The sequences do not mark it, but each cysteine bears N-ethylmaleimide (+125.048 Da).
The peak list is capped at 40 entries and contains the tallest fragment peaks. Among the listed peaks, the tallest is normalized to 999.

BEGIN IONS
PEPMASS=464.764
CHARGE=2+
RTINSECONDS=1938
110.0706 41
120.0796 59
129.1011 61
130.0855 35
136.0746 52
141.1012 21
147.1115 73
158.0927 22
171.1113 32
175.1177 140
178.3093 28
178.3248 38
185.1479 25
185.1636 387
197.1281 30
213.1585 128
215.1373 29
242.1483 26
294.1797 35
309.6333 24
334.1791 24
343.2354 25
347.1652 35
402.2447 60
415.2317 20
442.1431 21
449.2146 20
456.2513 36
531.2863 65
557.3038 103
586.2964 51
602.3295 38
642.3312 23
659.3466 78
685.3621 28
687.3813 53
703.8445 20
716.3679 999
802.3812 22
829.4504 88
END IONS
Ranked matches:
* VLGGAEGGLR (0.99)
Modified residues: none | Chemical formula: C39H69N13O13 | Bonds covered: 7 of 9 | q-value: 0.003 | Observed mass: 927.513 Da | Order taken from the database: G7-L9
Peaks accounted for:
y1 175.1177
y4 402.2447
y5 531.2863
y6 602.3295
y7 659.3466
y8 716.3679
y9 829.4504
y9^2 415.2317
b2 213.1585
y1-NH3 158.0927
a2 185.1636
precursor-NH3^2 456.2513
internal LG 171.1113

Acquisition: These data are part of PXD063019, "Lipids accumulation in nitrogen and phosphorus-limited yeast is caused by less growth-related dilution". Organisms in this study: Yarrowia lipolytica and Rhodotorula toruloides. Conditions of this sample: strain: IFO0880; material: cells; method: label-free data-dependent acquisition, Orbitrap Fusion Lumos. enzyme=trypsin. Spectra were acquired by HCD fragmentation.